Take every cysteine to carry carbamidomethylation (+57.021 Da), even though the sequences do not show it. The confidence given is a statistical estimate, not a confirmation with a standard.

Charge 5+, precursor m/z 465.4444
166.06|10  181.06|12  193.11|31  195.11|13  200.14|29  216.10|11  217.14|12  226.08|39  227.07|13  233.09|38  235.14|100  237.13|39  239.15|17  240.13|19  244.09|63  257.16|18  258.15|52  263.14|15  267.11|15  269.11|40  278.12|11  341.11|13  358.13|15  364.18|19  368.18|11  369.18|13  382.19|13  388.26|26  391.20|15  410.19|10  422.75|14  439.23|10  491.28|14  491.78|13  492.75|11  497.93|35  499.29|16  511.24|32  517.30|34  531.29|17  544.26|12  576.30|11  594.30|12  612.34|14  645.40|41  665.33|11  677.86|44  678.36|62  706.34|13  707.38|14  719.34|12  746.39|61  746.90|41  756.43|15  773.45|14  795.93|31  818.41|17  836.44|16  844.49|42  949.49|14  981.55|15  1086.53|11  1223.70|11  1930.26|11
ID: VYNENLVHMIEHAQKELQK
Confidence: secure
Elemental formula: C102H163N29O31S
Theoretical neutral mass: 2322.1791 Da
Error: +2.8 ppm
Cleavages seen: 11 of 18
From protein: Pre-mRNA-splicing factor SPF27 (BCAS2, O75934)
Protein positions: 137-155
Organism: Homo sapiens
Precursor neutral mass: 2322.186 Da
Order not fixed by the main ion series: V1-Y2, N3-L6, I10-E11, L17-K19
Marked peaks:
235.14 a2
678.36 y11^2+i
746.39 y12^2
258.15 y2-NH3
677.86 y11^2
844.49 y7
645.40 y5
497.93 y12^3
517.30 y4
511.24 internal HMIE
795.93 y13^2
388.26 y3
257.16 y2-H2O
499.29 y4-H2O
756.43 y6-NH3
263.14 b2
981.55 y8
422.75 y7^2
773.45 y6
491.28 y8^2
612.34 y10^2
382.19 internal HMI
368.18 internal VHM

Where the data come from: The sample material stems from Homo sapiens. Conditions of this sample: material: cultured colon cancer cells; method: Q Exactive LC-MS/MS. Peptides were generated by digestion with trypsin. Spectra were acquired by HCD fragmentation.